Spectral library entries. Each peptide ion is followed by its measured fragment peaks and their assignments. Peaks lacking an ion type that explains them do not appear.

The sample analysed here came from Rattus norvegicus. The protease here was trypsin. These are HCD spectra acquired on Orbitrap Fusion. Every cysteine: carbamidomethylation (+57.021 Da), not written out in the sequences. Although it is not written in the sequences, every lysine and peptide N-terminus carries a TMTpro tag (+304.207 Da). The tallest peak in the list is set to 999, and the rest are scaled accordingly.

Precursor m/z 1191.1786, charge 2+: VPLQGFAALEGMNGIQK
```
> 120.081 31 (Imm-F)
> 305.214 612 (whole tag)
> 339.203 75 (int PLQ)
> 376.288 452 (a1)
> 396.225 47 (int PLQG)
> 404.283 999 (b1)
> 451.320 540 (y1)
> 543.292 76 (int PLQGF)
> 561.370 46 (y2-H2O)
> 562.351 106 (y2-NH3)
> 579.379 248 (y2)
> 586.425 46 (a3)
> 614.420 89 (b3)
> 714.483 49 (a4)
> 742.478 60 (b4)
> 749.484 128 (y4)
> 799.497 56 (b5)
> 863.528 129 (y5)
> 1017.601 47 (b7)
> 1051.585 125 (y7)
> 1088.641 59 (b8)
> 1180.628 67 (y8)
> 1293.712 48 (y9)
```
Chance of being right: 99%

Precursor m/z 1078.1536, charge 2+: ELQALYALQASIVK
```
> 136.076 72 (Imm-Y)
> 235.107 26 (int YA)
> 242.150 76 (int LQ)
> 305.214 227 (whole tag)
> 313.187 42 (int LQA)
> 348.191 58 (int ALY)
> 406.262 114 (a1)
> 419.229 45 (int ALYA)
> 434.257 564 (b1)
> 451.320 999 (y1)
> 476.250 27 (int QALY)
> 519.346 43 (a2)
> 547.341 275 (b2)
> 550.388 426 (y2)
> 647.404 90 (a3)
> 663.471 147 (y3)
> 675.399 472 (b3)
> 718.444 56 (a4)
> 746.436 540 (b4)
> 750.504 194 (y4)
> 821.540 197 (y5)
> 831.523 74 (a5)
> 859.520 535 (b5)
> 949.599 115 (y6)
> 1022.583 258 (b6)
> 1023.585 330 (b6 isotope)
> 1062.681 84 (y7)
> 1093.620 248 (b7)
> 1133.722 84 (y8)
> 1134.721 97 (y8 isotope)
> 1206.702 126 (b8)
> 1207.706 136 (b8 isotope)
> 1296.784 49 (y9)
> 1297.786 76 (y9 isotope)
> 1334.757 50 (b9)
```
Chance of being right: 99%

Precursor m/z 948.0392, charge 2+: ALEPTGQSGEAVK
```
> 171.113 16 (int AV)
> 199.108 22 (int PT)
> 305.214 213 (whole tag)
> 345.141 19 (int SGEA)
> 348.256 177 (a1)
> 376.251 614 (b1)
> 384.188 65 (int PTGQ)
> 451.320 684 (y1)
> 461.340 64 (a2)
> 471.219 26 (int PTGQS)
> 489.335 449 (b2)
> 550.388 224 (y2)
> 590.383 207 (a3)
> 618.378 999 (b3)
> 621.425 200 (y3)
> 639.355 41 (y10^2+)
> 715.429 42 (b4)
> 732.457 25 (y4-H2O)
> 750.467 64 (y4)
> 798.465 31 (b5-H2O)
> 807.489 162 (y5)
> 816.478 64 (b5)
> 873.499 42 (b6)
> 894.521 200 (y6)
> 939.034 58 (prec-H2O^2+)
> 973.559 28 (a7)
> 1001.558 112 (b7)
> 1005.553 20 (y7-NH3)
> 1022.580 21 (y7)
> 1061.588 27 (y8-H2O)
> 1079.601 106 (y8)
> 1088.589 37 (b8)
> 1145.613 31 (b9)
> 1180.650 20 (y9)
> 1246.663 17 (a10)
> 1259.691 40 (y10-H2O)
> 1274.654 81 (b10)
> 1277.701 335 (y10)
> 1345.693 93 (b11)
> 1388.732 37 (y11-H2O)
> 1406.741 20 (y11)
> 1444.760 60 (b12)
> 1519.824 23 (y12)
```
Chance of being right: 99%

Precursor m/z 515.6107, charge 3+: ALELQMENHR
```
> 158.092 117 (y1-NH3)
> 175.119 517 (y1)
> 269.130 74 (y4-H2O^2+)
> 305.215 999 (whole tag)
> 312.178 89 (y2)
> 348.257 189 (a1)
> 376.252 508 (b1)
> 426.221 110 (y3)
> 461.340 76 (a2)
> 489.336 508 (b2)
> 555.263 181 (y4)
> 590.384 81 (a3)
> 618.378 637 (b3)
> 686.304 273 (y5)
> 731.462 108 (b4)
> 797.336 143 (y6-NH3)
> 814.364 80 (y6)
```
Chance of being right: 99%

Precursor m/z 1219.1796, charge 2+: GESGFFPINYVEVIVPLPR
```
> 120.081 205 (Imm-F)
> 175.119 274 (y1)
> 255.145 509 (y2-NH3)
> 272.172 452 (y2)
> 305.215 210 (whole tag)
> 325.187 222 (int PIN)
> 362.235 341 (b1)
> 463.284 207 (a2)
> 465.284 223 (y4-NH3)
> 482.309 990 (y4)
> 491.279 549 (b2)
> 578.311 212 (b3)
> 581.378 320 (y5)
> 635.332 616 (b4)
> 716.364 241 (int PINYVE)
> 754.405 830 (a5)
> 782.399 744 (b5)
> 793.528 468 (y7)
> 901.473 510 (a6)
> 929.469 878 (b6)
> 1021.634 259 (y9)
> 1508.880 605 (y13)
> 1509.885 999 (y13 isotope)
```
Chance of being right: 99%